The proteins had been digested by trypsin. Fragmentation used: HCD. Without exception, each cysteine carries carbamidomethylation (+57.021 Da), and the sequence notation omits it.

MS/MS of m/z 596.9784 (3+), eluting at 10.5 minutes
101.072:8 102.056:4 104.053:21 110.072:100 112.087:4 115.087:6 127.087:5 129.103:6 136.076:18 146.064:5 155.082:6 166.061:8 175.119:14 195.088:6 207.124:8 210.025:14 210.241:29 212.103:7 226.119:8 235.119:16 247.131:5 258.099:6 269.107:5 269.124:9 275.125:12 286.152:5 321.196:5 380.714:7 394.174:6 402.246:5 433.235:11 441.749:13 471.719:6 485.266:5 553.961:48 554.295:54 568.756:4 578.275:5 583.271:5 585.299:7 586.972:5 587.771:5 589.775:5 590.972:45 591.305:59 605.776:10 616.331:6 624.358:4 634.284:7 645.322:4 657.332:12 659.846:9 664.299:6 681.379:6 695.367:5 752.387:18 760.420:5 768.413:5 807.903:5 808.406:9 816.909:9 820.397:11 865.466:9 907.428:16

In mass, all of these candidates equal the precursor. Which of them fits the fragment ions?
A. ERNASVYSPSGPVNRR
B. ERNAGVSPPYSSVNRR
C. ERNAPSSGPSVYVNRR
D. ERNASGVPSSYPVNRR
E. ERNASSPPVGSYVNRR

ERNASVYSPSGPVNRR (A). Totals of matched b and y ions: 13 for A, 6 for B, 6 for C, 8 for D and 7 for E.

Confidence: confident
Fragment annotation: 102.056 = a1, 112.087 = immonium R-NH3, 136.076 = immonium Y, 175.119 = y1, 269.124 = b2-NH3, 286.152 = b2, 321.196 = y5 2+, 433.235 = y8-NH3 2+, 441.749 = y8 2+, 485.266 = y9 2+, 553.961 = y15 3+, 554.295 = y15 3+ iso1, 590.972 = p-H2O 3+, 591.305 = p-NH3 3+, 616.331 = y11 2+, 624.358 = y5-NH3, 657.332 = b6, 659.846 = y12 2+, 681.379 = y6-NH3, 695.367 = y13 2+, 752.387 = y14 2+, 768.413 = y7-NH3, 807.903 = b15 2+, 808.406 = b15 2+ iso1, 820.397 = b7, 865.466 = y8-NH3, 907.428 = b8